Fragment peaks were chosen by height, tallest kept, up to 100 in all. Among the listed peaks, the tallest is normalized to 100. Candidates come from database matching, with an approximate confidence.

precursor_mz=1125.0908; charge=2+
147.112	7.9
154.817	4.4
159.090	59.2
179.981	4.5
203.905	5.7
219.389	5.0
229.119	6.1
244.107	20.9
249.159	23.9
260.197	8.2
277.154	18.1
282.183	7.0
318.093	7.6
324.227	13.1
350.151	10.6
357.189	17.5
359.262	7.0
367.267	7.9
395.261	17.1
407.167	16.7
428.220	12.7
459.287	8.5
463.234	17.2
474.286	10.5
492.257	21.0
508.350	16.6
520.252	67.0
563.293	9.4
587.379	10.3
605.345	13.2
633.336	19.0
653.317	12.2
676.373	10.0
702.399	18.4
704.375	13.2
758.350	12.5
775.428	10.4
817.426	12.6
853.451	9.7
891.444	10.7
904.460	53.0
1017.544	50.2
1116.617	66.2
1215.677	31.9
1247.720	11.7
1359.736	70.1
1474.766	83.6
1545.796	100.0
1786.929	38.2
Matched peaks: y1 = 147.112, y2 = 260.197, y3 = 359.262, y4 = 474.286, y5 = 587.379, y6 = 702.399, y7 = 817.426, y8 = 904.460, y9 = 1017.544, y10 = 1116.617, y11 = 1215.677, y13 = 1359.736, y14 = 1474.766, y15 = 1545.796, y18 = 1786.929, b2 = 277.154, b3 = 463.234, b4 = 520.252, b5 = 633.336, b6 = 704.375, a2 = 249.159, a4 = 492.257, a5 = 605.345, DL internal = 229.119, WG internal = 244.107, SDD internal = 318.093, YW internal = 350.151, WGI internal = 357.189, YWG internal = 407.167, imm(W) = 159.090
Top candidate: LYWGIAADGSVVISDDLDVIK, very strong
Formula: C103H161N23O33; Calculated monoisotopic mass: 2248.1627 Da; Mass error: +1.9 ppm; Explained intensity: 83%; Cleavages seen: 18 of 20; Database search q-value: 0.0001

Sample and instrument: The analysed material came from Arabidopsis thaliana. Experimental condition: strain: PSB-D; material: cell suspension culture. The proteins were cleaved with trypsin. Spectrometer: Q Exactive.